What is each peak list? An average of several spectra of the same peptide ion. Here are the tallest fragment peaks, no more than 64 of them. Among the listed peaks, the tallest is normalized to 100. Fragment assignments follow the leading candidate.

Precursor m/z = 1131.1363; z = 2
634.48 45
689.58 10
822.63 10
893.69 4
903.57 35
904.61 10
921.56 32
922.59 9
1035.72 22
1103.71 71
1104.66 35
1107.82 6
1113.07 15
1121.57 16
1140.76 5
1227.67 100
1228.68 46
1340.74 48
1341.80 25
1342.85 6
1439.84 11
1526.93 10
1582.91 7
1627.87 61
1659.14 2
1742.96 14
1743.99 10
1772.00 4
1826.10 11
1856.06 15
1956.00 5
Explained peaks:
ion	m/z
y10+	1140.76
y11+ +S	1227.67
y12+ +I	1340.74
y13+ +V	1439.84
y14+ +S	1526.93
y15+ +T	1627.87
y16+ +D	1742.96
y17+ +I	1856.06
b3+ +[iTRAQ8plex]-TID	634.48
b5+ +TS	822.63
b6+ +V	921.56
b8+ +IS	1121.57
b14+	1772.00
b6-H2O+	903.57
b8-H2O+	1103.71
a6+	893.69
b6-H2O+ isotope	904.61
b6+ isotope	922.59
b8-H2O+ isotope	1104.66
y11+ isotope	1228.68
y12+ isotope	1341.80
y16+ isotope	1743.99
Top hit: [iTRAQ8plex]-TIDTSVISPPQSQILTTR
Confidence: very strong
Modifications: an iTRAQ 8-plex tag on the N-terminus
Chemical formula: C91[13C]7H169N26[15N]O33
Intensity explained: 88%
Bonds covered: 9 of 17
Protein's organism: Arabidopsis thaliana

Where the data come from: Origin (species): Arabidopsis thaliana. Ion dissociation was performed by CID. The fragment scans are low resolution (about ±0.5 m/z).